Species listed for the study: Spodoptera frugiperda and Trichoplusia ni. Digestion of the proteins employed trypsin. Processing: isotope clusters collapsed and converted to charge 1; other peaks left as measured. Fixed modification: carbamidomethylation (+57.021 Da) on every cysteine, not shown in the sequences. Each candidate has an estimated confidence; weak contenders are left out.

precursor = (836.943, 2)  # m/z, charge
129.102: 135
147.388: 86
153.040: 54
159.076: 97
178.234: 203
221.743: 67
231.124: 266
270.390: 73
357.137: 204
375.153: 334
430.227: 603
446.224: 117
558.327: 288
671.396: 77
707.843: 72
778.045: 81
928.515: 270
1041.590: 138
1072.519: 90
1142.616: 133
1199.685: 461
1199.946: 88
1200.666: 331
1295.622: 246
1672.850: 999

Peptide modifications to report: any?
No, none to report.

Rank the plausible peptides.
1) TGTDVGTIEQLKPGEK - very high

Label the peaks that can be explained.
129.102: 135 y1-H2O
147.388: 86 none
153.040: 54 none
159.076: 97 b2
178.234: 203 none
221.743: 67 none
231.124: 266 none
270.390: 73 none
357.137: 204 b4-H2O
375.153: 334 b4
430.227: 603 y4
446.224: 117 none
558.327: 288 y5
671.396: 77 y6
707.843: 72 none
778.045: 81 none
928.515: 270 y8
1041.590: 138 y9
1072.519: 90 none
1142.616: 133 none
1199.685: 461 y11
1199.946: 88 none
1200.666: 331 none
1295.622: 246 none
1672.850: 999 none